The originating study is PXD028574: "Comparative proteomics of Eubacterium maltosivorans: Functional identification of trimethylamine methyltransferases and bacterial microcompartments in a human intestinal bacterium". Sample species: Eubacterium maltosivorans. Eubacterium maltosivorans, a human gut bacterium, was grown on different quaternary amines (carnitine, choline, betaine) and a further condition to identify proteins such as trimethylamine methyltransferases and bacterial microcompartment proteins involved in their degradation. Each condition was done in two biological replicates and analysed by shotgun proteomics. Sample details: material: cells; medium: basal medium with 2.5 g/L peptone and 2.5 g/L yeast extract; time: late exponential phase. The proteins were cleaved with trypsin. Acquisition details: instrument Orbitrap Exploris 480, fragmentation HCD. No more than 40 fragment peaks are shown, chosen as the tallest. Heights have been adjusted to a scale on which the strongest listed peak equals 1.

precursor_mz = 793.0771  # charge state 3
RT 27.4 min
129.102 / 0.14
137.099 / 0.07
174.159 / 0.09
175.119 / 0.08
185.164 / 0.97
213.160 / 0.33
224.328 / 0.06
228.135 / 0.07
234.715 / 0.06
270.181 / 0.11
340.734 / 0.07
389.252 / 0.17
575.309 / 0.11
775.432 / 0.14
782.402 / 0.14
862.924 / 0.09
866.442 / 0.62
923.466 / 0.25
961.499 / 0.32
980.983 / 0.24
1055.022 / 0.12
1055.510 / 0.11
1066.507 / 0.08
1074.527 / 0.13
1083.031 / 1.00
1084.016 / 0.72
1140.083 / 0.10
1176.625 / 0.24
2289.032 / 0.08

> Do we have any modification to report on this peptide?
None to report.

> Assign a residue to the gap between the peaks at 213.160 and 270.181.
The gap amounts to 57.021; the matching residue is glycine (G) at residue mass 57.021.

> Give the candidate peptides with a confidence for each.
VIGFDNPANSSVSKGESIADTIR
Est. probability: 90%

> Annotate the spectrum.
1083.031 (y21++) | 185.164 (a2) | 866.442 (y17++) | 213.160 (b2) | 961.499 (y9) | 923.466 (y18++) | 980.983 (y19++) | 1176.625 (y11) | 389.252 (y3) | 782.402 (y15++) | 775.432 (y7) | 575.309 (y5) | 270.181 (b3) | 175.119 (y1)

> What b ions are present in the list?
b2 and b3.

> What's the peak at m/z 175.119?
The m/z 175.119 peak is y1, meaning the last residue (R), charge 1+.

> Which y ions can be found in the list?
y1, y3, y5, y7, y9, y11, y15, y17, y18, y19 and y21.

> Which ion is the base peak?
m/z 1083.031 represents y21++, namely the last 21 residues (GFDNPANSSVSKGESIADTIR), charge 2+.